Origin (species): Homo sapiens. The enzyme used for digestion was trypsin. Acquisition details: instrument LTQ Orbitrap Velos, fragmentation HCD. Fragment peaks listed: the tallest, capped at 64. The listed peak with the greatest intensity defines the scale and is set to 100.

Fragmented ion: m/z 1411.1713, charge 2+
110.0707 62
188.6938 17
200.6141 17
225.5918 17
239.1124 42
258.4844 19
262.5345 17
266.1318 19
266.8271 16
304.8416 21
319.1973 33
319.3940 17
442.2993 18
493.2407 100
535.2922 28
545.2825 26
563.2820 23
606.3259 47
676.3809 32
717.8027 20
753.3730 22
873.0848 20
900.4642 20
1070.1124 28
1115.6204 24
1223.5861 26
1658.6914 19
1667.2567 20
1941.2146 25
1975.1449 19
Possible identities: {"HTGPGILSM[Oxidation]ANAGPNTNGSQFFIC[Propionamide]TAK": 0.40}
Fragment assignments:
y3	319.1973
y4	493.2407
y5	606.3259
y7	900.4642
b2	239.1124
b7	676.3809
b13	1223.5861
b6-H2O	545.2825
immonium H	110.0707